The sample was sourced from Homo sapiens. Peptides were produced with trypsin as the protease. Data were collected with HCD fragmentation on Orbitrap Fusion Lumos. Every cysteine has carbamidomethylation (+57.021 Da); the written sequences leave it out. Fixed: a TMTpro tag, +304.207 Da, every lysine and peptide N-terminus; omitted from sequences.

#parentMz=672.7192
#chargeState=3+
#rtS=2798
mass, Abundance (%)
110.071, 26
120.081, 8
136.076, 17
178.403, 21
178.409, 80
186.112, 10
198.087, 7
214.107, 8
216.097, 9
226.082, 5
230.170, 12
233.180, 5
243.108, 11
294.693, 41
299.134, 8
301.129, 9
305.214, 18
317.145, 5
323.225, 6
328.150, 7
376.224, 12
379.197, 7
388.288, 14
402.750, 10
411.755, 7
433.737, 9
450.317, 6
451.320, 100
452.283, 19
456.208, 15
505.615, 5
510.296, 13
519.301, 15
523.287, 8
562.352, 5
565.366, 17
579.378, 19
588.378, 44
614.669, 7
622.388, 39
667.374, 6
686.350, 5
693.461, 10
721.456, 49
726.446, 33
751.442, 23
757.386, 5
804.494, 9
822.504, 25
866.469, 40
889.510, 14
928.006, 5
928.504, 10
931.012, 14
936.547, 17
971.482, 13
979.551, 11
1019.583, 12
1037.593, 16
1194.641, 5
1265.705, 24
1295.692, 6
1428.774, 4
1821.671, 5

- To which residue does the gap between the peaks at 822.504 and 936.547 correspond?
  The gap is 114.043, which matches asparagine (N), residue mass 114.043.

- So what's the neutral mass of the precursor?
  A neutral mass of 2015.136 Da follows from (m/z − 1.00728) × 3.

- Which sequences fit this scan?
  FLGVTNTIDYHK
Match confidence: 99%

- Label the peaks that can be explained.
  {"imm. H": 110.07, "imm. F": 120.08, "imm. Y": 136.08, "internal TN-H2O": 198.09, "internal TN": 216.10, "y2++": 294.69, "internal TNT-H2O": 299.13, "internal YH": 301.13, "tag ion": 305.21, "internal TNT": 317.15, "y3++": 376.22, "y4++": 433.74, "y1": 451.32, "b1": 452.28, "b2": 565.37, "y2": 588.38, "b3": 622.39, "a4": 693.46, "b4": 721.46, "y3": 751.44, "b5-H2O": 804.49, "b5": 822.50, "y4": 866.47, "b6": 936.55, "y5": 979.55, "b7-H2O": 1019.58, "b7": 1037.59, "y7": 1194.64, "b9": 1265.71, "y8": 1295.69, "b10": 1428.77}

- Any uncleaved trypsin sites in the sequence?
  None present.

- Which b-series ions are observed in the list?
  b1, b2, b3, b4, b5, b6, b7, b9 and b10.

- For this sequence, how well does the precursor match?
  Calculation gives m/z 672.7185, hence an error of +1.0 ppm.